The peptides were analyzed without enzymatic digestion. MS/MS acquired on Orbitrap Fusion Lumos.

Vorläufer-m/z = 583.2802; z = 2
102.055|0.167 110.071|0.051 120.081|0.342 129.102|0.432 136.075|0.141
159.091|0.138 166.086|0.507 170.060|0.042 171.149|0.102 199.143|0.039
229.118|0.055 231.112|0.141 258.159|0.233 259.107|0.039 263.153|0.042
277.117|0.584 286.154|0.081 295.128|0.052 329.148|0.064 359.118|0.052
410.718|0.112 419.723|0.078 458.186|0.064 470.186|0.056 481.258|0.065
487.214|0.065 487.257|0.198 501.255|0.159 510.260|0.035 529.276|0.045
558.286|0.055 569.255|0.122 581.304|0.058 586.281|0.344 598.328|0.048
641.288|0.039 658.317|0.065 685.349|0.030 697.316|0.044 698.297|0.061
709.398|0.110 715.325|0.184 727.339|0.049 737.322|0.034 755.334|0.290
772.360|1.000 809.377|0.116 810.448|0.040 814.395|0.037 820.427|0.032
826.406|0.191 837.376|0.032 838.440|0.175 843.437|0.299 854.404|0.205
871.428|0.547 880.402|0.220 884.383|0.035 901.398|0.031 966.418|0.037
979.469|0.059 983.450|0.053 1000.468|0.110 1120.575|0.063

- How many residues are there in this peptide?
  9 residues.

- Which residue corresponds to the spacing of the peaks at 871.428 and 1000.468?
  Here the gap is 129.040, a match for glutamate (E) with its residue mass of 129.043.

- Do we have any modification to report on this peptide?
  None.

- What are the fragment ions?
  102.055: E immonium
120.081: F immonium
159.091: W immonium
166.086: y1
229.118: VE internal
258.159: a2
277.117: y2-H2O
286.154: b2
295.128: y2
359.118: DEN internal
458.186: DENV internal
487.214: KDEN internal
529.276: b4
641.288: b5-NH3
658.317: b5
755.334: b6-NH3
772.360: b6
843.437: a7
854.404: b7-NH3
871.428: b7
880.402: y7
979.469: y8
983.450: b8-NH3
1000.468: b8

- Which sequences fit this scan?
  * WVKDENVEF	0.99

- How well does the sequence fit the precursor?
  theoretical_mz=583.2798; error=+0.6 ppm.

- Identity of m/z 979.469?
  It is y8 at m/z 979.469: the last 8 residues (VKDENVEF), charge 1+.